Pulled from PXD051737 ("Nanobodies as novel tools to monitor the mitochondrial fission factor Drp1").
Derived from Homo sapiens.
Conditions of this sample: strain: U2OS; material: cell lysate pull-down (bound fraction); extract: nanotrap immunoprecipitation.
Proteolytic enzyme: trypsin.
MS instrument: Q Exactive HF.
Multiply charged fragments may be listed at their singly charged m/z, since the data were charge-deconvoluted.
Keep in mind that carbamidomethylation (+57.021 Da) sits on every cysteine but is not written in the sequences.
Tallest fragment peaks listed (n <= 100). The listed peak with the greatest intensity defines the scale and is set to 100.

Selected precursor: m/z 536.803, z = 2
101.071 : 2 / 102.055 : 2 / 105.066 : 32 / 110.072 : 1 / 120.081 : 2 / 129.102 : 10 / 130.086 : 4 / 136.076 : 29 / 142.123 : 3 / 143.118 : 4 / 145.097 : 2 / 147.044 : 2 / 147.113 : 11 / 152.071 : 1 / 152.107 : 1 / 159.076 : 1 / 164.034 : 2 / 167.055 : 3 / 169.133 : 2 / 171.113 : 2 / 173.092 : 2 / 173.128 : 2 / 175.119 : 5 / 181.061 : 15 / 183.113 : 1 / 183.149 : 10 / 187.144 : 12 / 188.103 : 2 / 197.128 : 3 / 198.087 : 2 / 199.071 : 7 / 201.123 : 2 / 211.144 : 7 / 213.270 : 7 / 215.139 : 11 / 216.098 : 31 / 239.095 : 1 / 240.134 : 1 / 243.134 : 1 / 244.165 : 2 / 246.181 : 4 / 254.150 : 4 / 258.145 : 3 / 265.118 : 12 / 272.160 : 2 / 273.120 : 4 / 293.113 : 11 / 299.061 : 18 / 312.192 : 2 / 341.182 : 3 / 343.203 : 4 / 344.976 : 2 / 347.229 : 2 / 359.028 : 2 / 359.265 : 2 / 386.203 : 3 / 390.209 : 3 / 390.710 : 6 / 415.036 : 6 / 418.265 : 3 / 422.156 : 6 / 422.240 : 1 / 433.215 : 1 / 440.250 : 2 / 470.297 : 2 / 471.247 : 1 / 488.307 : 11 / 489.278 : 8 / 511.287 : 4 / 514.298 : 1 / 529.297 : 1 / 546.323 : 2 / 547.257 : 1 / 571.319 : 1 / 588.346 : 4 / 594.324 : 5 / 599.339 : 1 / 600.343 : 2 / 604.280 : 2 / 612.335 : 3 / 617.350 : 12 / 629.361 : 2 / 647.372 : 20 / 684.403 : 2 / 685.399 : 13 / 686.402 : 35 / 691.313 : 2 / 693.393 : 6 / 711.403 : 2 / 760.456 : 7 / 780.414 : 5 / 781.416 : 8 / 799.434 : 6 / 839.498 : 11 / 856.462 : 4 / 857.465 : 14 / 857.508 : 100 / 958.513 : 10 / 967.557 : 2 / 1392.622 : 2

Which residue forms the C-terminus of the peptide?
That is lysine (K).

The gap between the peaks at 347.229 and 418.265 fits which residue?
The gap amounts to 71.036; the matching residue is alanine (A) at residue mass 71.037.

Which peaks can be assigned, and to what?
{"immonium Q": 101.071, "y1-H2O": 129.102, "y1-NH3": 130.086, "y1": 147.113, "a2": 188.103, "b2-H2O": 198.087, "b2-NH3": 199.071, "b2": 216.098, "y2": 246.181, "int(ATV-H2O)": 254.150, "int(ATV)": 272.160, "int(PLT)": 312.192, "y3": 347.229, "y4": 418.265, "int(QPLT)": 440.250, "int(PLTQA)": 511.287, "y5-NH3": 529.297, "y5": 546.323, "int(PLTQAT)": 612.335, "y6-H2O": 629.361, "y6": 647.372, "y7": 760.456, "y8-H2O": 839.498, "y8": 857.508, "y9-H2O": 967.557}

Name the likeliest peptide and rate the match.
SQPLTQATVK - 99%

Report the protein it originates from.
Dolichyl-diphosphooligosaccharide--protein glycosyltransferase subunit 2 (RPN2, P04844), residues 297 to 306.

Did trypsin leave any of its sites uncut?
None.

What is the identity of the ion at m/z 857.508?
The signal at m/z 857.508 corresponds to y8, namely the last 8 residues (PLTQATVK), charge 1+.

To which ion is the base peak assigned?
m/z 857.508 is labelled y8, which refers to the last 8 residues (PLTQATVK), charge 1+.